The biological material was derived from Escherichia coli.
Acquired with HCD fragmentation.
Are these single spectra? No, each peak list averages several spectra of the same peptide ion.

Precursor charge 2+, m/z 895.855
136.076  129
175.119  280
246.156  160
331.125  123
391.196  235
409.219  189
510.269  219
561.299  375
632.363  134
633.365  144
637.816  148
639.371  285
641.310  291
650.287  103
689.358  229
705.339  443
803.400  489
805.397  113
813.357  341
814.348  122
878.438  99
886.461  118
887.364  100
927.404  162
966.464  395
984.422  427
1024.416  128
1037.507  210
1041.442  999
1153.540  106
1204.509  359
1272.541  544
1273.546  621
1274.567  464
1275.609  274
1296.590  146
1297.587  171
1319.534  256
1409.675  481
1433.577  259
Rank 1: GNGENS[Formyl]YGGNGDMTYAR
Match probability: 0.99
Mods: formylation on S6
Elemental formula: C71H103N23O30S
Calculated mass: 1789.6962 Da
Bonds covered: 12 of 16
Residues the ladder does not order: G1-E4, G11-D12
Identified fragments: y10 1041.442 | y9 984.422 | y11 1204.509 | y7 813.357 | y5 641.310 | y1 175.119 | y13 1433.577 | y12 1319.534 | y4 510.269 | y3 409.219 | y8 927.404 | y2 246.156 | imm Y 136.076 | y10-NH3 1024.416 | y7 iso1 814.348